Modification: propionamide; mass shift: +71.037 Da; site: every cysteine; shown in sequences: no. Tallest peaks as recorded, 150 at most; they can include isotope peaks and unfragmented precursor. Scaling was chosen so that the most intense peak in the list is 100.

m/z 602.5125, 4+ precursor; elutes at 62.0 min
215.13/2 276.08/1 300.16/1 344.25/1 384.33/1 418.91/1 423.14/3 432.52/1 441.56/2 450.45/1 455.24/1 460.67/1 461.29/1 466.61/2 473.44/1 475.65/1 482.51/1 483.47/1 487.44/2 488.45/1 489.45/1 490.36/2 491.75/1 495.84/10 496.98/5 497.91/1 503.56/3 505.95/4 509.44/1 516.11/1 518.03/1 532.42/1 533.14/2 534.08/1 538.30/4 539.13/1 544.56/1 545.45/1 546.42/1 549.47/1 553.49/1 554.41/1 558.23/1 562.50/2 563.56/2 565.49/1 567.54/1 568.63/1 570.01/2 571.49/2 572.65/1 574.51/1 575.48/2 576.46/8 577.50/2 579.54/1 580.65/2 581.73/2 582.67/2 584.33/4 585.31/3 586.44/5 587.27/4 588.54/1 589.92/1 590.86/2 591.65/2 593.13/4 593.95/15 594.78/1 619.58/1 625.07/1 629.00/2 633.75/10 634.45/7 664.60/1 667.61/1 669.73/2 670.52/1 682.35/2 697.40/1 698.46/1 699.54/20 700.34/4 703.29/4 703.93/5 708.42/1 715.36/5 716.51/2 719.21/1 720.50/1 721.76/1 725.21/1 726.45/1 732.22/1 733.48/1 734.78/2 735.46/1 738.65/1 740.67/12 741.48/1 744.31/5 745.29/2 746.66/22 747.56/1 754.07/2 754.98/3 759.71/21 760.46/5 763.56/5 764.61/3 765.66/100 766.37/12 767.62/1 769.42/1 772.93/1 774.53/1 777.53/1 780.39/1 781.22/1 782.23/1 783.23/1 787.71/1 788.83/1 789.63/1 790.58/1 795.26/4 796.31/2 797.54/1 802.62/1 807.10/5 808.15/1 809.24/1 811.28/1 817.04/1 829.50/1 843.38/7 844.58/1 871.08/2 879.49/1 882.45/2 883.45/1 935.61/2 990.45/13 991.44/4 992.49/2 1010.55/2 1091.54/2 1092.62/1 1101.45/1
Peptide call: IGETHEGASQMDWM[+15.9949]EQEKER
Estimated probability: 98%
Not ruled out: -
Formula: C98H151N29O38S2; Share of listed intensity explained: 44%; Backbone bonds with an ion: 9 of 19; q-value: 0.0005; Protein: Elongation factor G (fusA, Q18CF4); Position in protein: 40-59; Organism: Clostridioides difficile
Peaks accounted for: b10++ = 505.95, b5+ = 538.30, b5+ 13C = 539.13, b11++ = 571.49, y8++ = 576.46, b12++ = 629.00, y9++ = 633.75, y10++ = 699.54, y18-H2O+++ or y18-NH3+++ = 740.67, y18+++ = 746.66, y19-H2O+++ or y19-NH3+++ = 759.71, y11++ = 763.56, y19+++ = 765.66, y12++ = 807.10, y14++ = 871.08

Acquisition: Species sampled: Clostridioides difficile 630. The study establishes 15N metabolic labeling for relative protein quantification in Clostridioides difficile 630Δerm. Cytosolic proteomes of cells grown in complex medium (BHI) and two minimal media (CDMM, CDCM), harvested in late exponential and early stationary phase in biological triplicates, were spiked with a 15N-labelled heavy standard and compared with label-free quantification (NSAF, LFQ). Cytosolic protein from sonicated cells, 14N sample mixed 1:1 with 15N heavy standard, SDS-PAGE with 10 gel slices, in-gel trypsin digestion, iRT peptides; nanoLC C18 80 min gradient, LTQ Orbitrap Velos Pro, top-20 DDA. Experimental condition: strain: 630Δerm; material: cells; extract: cytosolic protein fraction; medium: brain heart infusion (BHI) complex medium; time: late exponential phase; internal standard: 15N-labelled cells grown on 15N-CDCM. Digested with trypsin. For these measurements the instrument was LTQ Orbitrap Velos and fragmentation was done by CID. The fragment scans are low resolution (about ±0.5 m/z).